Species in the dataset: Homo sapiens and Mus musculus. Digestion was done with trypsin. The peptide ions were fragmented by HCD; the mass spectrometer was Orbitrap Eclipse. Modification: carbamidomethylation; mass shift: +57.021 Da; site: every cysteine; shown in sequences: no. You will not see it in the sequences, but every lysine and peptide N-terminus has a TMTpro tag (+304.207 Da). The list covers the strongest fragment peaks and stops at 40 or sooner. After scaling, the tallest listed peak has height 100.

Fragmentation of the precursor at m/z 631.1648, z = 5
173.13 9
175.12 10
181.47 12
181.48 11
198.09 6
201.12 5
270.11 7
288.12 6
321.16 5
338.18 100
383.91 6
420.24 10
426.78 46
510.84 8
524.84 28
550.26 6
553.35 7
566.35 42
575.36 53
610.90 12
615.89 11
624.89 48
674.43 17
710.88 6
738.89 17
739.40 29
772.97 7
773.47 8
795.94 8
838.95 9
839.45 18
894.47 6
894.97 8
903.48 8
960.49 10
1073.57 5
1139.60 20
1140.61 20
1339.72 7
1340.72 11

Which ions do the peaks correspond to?
175.12: y1 +R
338.18: y2 +Y
550.26: y4 +PD
738.89: y13++
838.95: y15++ +SI
420.24: b1 +D
426.78: b2++ +K
524.84: b4++ +PV
575.36: b5++ +T
624.89: b6++ +V
674.43: b7++ +V
321.16: y2-NH3
960.49: y8-NH3
1073.57: y9-NH3
894.47: y16-NH3++
566.35: b5-H2O++
615.89: b6-H2O++
772.97: b9-H2O++
173.13: internal VT-CO
201.12: internal VT
270.11: internal GTE-H2O
288.12: internal GTE
739.40: y13++ isotope
773.47: b9-H2O++ isotope
894.97: y16-NH3++ isotope

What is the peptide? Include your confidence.
DKPVTVVQSIGTEVIGTLRPDYR [0.99]

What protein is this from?
Hepatic and glial cell adhesion molecule (HEPACAM, Q14CZ8, Homo sapiens), residues 74 to 96; it is shared, with other genes numbering 1.

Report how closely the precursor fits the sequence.
-0.7 ppm, based on a calculated m/z of 631.1652.